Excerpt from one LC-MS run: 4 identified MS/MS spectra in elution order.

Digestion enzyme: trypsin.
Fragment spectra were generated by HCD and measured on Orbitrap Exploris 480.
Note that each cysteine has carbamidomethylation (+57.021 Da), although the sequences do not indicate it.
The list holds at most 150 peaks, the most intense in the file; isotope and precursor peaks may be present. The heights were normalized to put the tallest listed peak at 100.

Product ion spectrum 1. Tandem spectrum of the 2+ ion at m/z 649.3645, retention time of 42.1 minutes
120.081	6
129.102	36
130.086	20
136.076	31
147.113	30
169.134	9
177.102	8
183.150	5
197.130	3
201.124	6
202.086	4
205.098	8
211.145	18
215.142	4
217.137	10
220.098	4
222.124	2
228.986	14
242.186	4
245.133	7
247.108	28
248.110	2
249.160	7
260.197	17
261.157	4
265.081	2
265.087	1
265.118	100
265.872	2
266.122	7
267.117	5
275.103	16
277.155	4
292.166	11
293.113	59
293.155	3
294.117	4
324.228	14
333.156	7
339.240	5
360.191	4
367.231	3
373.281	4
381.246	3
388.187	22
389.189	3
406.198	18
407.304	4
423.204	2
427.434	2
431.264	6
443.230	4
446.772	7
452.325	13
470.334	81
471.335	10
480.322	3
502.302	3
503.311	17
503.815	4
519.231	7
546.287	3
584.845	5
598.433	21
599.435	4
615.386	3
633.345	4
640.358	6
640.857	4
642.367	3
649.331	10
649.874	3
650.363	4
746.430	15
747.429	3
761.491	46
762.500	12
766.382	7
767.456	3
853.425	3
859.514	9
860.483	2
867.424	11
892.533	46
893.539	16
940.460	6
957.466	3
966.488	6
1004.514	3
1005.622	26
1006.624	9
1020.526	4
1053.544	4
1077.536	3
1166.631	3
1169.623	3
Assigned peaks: [(129.102, "y1-H2O"), (130.086, "y1-NH3"), (136.076, "imm Y"), (147.113, "y1"), (183.150, "internal-PL-CO"), (211.145, "internal-PL"), (217.137, "internal-LM-CO"), (242.186, "y2-H2O"), (245.133, "internal-LM"), (249.160, "internal-YL-CO"), (260.197, "y2"), (265.118, "a2"), (266.122, "a2 13C"), (275.103, "b2-H2O"), (277.155, "internal-YL"), (292.166, "internal-YK"), (293.113, "b2"), (294.117, "b2 13C"), (324.228, "internal-PLI"), (339.240, "internal-KPL"), (373.281, "y3"), (381.246, "y6++"), (388.187, "b3-H2O"), (389.189, "b3-H2O 13C"), (406.198, "b3"), (423.204, "internal-MYK"), (446.772, "y7++"), (452.325, "y4-H2O"), (470.334, "y4"), (471.335, "y4 13C"), (502.302, "internal-YKPL"), (503.311, "y8++"), (503.815, "y8++ 13C"), (519.231, "b4-H2O"), (584.845, "y9++"), (598.433, "y5"), (599.435, "y5 13C"), (640.358, "parent-H2O++"), (640.857, "parent-H2O++ 13C"), (761.491, "y6"), (762.500, "y6 13C"), (892.533, "y7"), (893.539, "y7 13C"), (1005.622, "y8"), (1006.624, "y8 13C"), (1020.526, "b8-H2O")]
Sequence: EYLMYKPLIK, 0.99

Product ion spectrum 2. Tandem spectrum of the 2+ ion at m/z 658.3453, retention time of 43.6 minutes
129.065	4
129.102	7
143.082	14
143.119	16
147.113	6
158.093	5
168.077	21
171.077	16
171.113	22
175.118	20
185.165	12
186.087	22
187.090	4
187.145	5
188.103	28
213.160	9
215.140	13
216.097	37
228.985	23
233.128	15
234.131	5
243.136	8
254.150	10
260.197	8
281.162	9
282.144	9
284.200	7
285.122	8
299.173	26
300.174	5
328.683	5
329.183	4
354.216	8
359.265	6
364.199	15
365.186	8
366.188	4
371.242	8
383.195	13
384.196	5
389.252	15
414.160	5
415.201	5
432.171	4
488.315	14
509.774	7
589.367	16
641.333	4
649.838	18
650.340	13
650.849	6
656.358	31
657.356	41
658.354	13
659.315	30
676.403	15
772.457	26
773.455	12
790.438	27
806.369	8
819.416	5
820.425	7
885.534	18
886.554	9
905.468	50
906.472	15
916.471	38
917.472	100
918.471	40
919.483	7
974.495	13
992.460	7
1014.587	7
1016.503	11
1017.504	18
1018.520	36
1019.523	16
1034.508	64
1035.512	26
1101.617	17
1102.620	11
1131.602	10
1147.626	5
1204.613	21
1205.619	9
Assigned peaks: [(158.093, "a2"), (168.077, "b2-H2O"), (175.118, "y1"), (186.087, "b2"), (187.090, "b2 13C"), (281.162, "b3-H2O"), (282.144, "b3-NH3"), (299.173, "b3"), (300.174, "b3 13C"), (328.683, "y6++"), (329.183, "y6++ 13C"), (354.216, "y3-NH3"), (371.242, "y3"), (383.195, "b4-NH3"), (384.196, "b4-NH3 13C"), (649.838, "parent-NH3++"), (650.340, "parent-NH3++ 13C"), (656.358, "y6"), (819.416, "y7"), (916.471, "y8"), (1017.504, "y9")]
Sequence: QGITPYPGMPVR, 0.99

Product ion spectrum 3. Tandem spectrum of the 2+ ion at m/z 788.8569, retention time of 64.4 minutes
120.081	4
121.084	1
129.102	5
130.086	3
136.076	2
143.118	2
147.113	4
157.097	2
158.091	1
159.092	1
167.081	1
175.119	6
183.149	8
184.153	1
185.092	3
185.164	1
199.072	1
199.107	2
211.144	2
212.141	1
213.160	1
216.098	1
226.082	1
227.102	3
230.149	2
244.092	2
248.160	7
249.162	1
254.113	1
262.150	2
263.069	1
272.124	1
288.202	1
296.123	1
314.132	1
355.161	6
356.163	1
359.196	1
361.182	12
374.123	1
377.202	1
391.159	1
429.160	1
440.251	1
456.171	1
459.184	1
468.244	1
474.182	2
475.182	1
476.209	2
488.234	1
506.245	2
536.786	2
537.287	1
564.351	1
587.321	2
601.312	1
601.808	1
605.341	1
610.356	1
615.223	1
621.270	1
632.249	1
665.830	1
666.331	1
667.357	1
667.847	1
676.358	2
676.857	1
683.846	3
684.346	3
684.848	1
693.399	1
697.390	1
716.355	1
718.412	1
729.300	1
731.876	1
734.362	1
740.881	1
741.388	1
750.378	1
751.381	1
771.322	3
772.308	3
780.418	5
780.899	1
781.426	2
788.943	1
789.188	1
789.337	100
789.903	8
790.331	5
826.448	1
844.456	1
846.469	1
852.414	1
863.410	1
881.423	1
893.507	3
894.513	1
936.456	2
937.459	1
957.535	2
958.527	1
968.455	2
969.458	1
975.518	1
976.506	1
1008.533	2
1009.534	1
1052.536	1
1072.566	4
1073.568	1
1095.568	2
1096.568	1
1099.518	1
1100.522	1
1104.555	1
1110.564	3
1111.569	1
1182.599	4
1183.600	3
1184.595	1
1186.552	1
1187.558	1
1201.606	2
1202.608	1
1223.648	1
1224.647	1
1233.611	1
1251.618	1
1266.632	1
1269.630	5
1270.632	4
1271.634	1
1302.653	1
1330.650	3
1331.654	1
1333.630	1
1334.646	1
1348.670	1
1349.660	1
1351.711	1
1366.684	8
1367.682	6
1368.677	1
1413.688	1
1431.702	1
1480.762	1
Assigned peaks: [(120.081, "imm F"), (121.084, "imm F 13C"), (136.076, "imm Y"), (158.091, "y1-NH3"), (159.092, "imm W"), (175.119, "y1"), (216.098, "a2"), (226.082, "b2-H2O"), (244.092, "b2"), (262.150, "y2"), (391.159, "b3"), (750.378, "y6"), (751.381, "y6 13C"), (936.456, "y7"), (937.459, "y7 13C"), (1099.518, "y8"), (1100.522, "y8 13C"), (1186.552, "y9"), (1187.558, "y9 13C"), (1333.630, "y10")]
Sequence: NEFSYWYPLDSR, 0.90

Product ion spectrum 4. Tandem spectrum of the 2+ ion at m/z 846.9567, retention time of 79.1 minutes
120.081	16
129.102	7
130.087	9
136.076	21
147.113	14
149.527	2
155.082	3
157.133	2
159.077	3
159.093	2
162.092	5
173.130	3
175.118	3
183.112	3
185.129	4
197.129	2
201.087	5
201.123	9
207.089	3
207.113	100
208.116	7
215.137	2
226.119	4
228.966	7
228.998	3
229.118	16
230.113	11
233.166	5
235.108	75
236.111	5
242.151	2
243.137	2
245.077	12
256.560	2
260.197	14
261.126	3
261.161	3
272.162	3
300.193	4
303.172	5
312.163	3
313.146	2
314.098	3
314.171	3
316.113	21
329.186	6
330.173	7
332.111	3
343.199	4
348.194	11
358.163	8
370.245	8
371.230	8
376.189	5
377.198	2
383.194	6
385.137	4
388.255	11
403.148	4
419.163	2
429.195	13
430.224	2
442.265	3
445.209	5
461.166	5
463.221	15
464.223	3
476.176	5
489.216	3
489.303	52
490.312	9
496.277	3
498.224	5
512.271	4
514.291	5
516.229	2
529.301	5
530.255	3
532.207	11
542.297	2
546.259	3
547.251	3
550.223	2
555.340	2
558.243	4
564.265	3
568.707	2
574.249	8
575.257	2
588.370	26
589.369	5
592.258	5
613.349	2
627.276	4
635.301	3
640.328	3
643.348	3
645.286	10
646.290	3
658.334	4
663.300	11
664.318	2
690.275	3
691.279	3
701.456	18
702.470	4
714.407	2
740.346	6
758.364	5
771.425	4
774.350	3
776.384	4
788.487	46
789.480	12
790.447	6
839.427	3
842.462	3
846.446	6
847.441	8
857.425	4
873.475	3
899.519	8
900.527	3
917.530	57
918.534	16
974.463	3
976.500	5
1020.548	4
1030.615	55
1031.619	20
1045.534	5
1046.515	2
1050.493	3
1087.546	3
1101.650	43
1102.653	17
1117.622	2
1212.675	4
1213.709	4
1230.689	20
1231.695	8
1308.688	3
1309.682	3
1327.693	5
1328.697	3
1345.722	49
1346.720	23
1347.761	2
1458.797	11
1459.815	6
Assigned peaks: [(120.081, "imm F"), (129.102, "y1-H2O"), (130.087, "y1-NH3"), (147.113, "y1"), (157.133, "internal-AL-CO"), (173.130, "internal-SL-CO"), (183.112, "internal-SL-H2O"), (185.129, "internal-AL"), (201.087, "internal-EA"), (201.123, "internal-SL"), (207.113, "a2"), (208.116, "a2 13C"), (229.118, "internal-ID"), (230.113, "internal-TQ"), (233.166, "internal-FI-CO"), (235.108, "b2"), (236.111, "b2 13C"), (242.151, "internal-QI"), (245.077, "internal-DE"), (260.197, "y2"), (261.161, "internal-FI"), (300.193, "internal-SLV"), (314.171, "internal-EAL"), (316.113, "internal-DEA"), (343.199, "internal-TQI"), (348.194, "b3"), (358.163, "internal-IDE"), (370.245, "y3-H2O"), (371.230, "y3-NH3"), (376.189, "internal-FID"), (388.255, "y3"), (429.195, "internal-IDEA"), (442.265, "internal-LVTQ"), (445.209, "b4-H2O"), (463.221, "b4"), (464.223, "b4 13C"), (489.303, "y4"), (564.265, "a5"), (574.249, "b5-H2O"), (575.257, "b5-H2O 13C"), (588.370, "y5"), (589.369, "y5 13C"), (592.258, "b5"), (635.301, "a6"), (645.286, "b6-H2O"), (646.290, "b6-H2O 13C"), (663.300, "b6"), (701.456, "y6"), (776.384, "b7"), (788.487, "y7"), (899.519, "y8-H2O"), (900.527, "y8-H2O 13C"), (917.530, "y8"), (918.534, "y8 13C"), (1030.615, "y9"), (1031.619, "y9 13C"), (1101.650, "y10"), (1102.653, "y10 13C"), (1212.675, "y11-H2O"), (1230.689, "y11"), (1231.695, "y11 13C"), (1345.722, "y12"), (1346.720, "y12 13C"), (1458.797, "y13")]
Sequence: SFIDEALESLVTQIK, 0.99